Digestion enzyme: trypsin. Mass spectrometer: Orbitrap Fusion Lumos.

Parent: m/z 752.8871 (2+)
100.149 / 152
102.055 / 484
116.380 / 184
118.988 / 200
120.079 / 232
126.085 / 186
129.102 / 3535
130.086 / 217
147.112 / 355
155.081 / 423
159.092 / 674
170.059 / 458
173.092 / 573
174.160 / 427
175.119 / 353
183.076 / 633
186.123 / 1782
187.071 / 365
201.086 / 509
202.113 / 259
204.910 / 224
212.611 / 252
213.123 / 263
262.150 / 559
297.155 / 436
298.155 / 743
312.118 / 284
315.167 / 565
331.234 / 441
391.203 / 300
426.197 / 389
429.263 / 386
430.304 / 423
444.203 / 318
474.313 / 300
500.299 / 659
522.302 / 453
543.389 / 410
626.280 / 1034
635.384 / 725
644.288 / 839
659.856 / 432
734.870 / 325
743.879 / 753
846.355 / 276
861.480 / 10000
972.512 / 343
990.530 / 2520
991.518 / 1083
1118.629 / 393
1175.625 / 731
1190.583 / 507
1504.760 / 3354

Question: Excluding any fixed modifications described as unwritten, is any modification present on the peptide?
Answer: Nope.

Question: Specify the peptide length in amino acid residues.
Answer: It has 13 residues.

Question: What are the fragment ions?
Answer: y(1) +R 175.119, y(2) +S 262.150, y(4) +FL 522.302, y(5) +L 635.384, y(7) +PE 861.480, y(8) +E 990.530, y(9) +K 1118.629, y(10) +G 1175.625, b(2) +EA 201.086, b(6) 644.288, y(8)-H2O 972.512, b(2)-H2O 183.076, b(3)-H2O 312.118, b(6)-H2O 626.280, a(1) 102.055, a(2) 173.092, precursor-H2O^2 743.879, precursor 1504.760, internal-GK 186.123, internal-EG 187.071, internal-EGK-H2O 297.155, internal-EGK 315.167, imm. F 120.079

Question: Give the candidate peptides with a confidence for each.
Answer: EAEGKEPELFLSR
Conf.: secure, 99%
Close rivals: none in contention

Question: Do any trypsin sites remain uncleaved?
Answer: Cleavage was missed after K5, for a total of 1.

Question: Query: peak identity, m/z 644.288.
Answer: The signal at m/z 644.288 corresponds to b(6), namely the first 6 residues (EAEGKE), charge 1+.